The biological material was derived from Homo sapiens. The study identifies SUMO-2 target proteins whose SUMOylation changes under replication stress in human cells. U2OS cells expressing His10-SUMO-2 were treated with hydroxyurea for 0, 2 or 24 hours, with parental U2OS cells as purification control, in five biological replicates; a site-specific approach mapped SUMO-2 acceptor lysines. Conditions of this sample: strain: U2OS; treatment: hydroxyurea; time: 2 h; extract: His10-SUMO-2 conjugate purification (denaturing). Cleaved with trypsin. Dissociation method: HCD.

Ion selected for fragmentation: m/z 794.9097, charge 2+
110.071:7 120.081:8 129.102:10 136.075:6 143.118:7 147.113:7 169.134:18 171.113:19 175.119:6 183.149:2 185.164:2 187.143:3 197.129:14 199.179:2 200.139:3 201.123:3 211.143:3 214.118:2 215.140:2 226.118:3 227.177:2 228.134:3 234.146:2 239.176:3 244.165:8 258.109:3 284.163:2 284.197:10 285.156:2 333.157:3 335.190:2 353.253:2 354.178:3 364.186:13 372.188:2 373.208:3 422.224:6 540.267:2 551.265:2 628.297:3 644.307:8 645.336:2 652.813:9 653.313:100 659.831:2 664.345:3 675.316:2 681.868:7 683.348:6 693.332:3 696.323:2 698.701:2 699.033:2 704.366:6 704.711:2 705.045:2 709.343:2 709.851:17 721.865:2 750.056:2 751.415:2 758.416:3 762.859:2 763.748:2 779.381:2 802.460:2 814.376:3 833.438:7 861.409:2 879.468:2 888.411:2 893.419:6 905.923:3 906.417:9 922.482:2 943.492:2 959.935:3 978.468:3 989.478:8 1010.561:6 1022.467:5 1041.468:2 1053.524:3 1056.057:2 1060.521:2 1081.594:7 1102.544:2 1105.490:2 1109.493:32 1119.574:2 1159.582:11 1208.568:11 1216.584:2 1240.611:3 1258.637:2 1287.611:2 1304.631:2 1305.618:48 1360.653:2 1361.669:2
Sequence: GLLPVSENDLESTSK
Estimated confidence: 0.99
Also possible: -
Modified residues: none
Precursor mass error: +3.6 ppm
Share of listed intensity explained: 57%
Backbone bonds with an ion: 13 of 14
Protein's organism: Homo sapiens
Neutral mass: 1587.805 Da
Order not fixed by the main ion series: G1-L2
Assigned peaks: 129.10: y1-H2O, 143.12: a2, 147.11: y1, 169.13: internal-PV-CO, 171.11: b2, 183.15: internal-LP-CO, 197.13: internal-PV, 199.18: internal-LL-CO, 211.14: internal-LP, 227.18: internal-LL, 234.15: y2, 284.20: b3, 335.19: y3, 422.22: y4, 551.27: y5, 644.31: y12-H2O++, 653.31: y12++, 664.35: y6, 709.85: y13++, 779.38: y7, 893.42: y8, 1022.47: y9, 1109.49: y10, 1208.57: y11, 1287.61: y12-H2O, 1305.62: y12